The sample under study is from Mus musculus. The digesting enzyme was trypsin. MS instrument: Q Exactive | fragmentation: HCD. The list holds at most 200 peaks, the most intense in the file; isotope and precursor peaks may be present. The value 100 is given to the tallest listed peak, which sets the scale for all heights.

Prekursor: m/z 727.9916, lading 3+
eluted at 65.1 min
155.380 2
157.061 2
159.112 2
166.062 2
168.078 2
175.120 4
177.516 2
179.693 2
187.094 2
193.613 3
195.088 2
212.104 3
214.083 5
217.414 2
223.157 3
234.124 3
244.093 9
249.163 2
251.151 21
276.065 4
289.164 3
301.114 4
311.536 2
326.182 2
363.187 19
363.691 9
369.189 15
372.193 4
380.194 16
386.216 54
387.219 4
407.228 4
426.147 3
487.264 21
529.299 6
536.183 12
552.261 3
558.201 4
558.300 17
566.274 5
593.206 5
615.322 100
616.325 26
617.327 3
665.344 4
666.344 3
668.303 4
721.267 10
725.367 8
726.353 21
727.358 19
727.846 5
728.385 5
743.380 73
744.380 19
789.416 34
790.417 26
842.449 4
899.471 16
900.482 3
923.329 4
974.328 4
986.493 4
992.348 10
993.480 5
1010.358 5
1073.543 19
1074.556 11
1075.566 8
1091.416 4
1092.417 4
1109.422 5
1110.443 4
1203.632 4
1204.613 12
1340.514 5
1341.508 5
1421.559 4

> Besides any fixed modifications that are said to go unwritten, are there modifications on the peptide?
Yes, it is modified: carbamidomethylation on C5.

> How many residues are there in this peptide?
Number of residues: 22.

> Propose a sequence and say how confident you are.
DQGPC(+57.02)YDSSVSSGVQGATPGGR [99%]

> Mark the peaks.
175.120 [y_1], 193.613 [y_4(2+)], 212.104 [internal-PGG], 244.093 [b_2], 289.164 [y_3], 301.114 [b_3], 363.187 [y_8-H2O(2+)], 363.691 [y_8-H2O(2+) 13C], 369.189 [y_4-NH3], 372.193 [y_8(2+)], 386.216 [y_4], 387.219 [y_4 13C], 487.264 [y_5], 536.183 [internal-PC(+57.02)YD], 558.201 [b_5], 558.300 [y_6], 615.322 [y_7], 616.325 [y_7 13C], 617.327 [y_7 13C2], 721.267 [b_6], 725.367 [y_8-H2O], 726.353 [y_8-NH3], 727.358 [y_8-NH3 13C], 743.380 [y_8], 744.380 [y_8 13C], 842.449 [y_9], 899.471 [y_10], 900.482 [y_10 13C], 923.329 [b_8], 986.493 [y_11], 992.348 [b_9-H2O], 1010.358 [b_9], 1073.543 [y_12], 1074.556 [y_12 13C], 1075.566 [y_12 13C2], 1091.416 [b_10-H2O], 1092.417 [b_10-H2O 13C], 1109.422 [b_10], 1340.514 [b_13], 1341.508 [b_13 13C], 1421.559 [b_14-H2O]

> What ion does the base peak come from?
The identity of the m/z 615.322 peak is y_7: the last 7 residues (GATPGGR), charge 1+.

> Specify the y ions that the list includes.
y1, y3, y4, y5, y6, y7, y8, y9, y10, y11 and y12.

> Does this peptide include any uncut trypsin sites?
No site was missed.

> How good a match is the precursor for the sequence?
The calculated value is m/z 727.9870, and the resulting error is +6.3 ppm.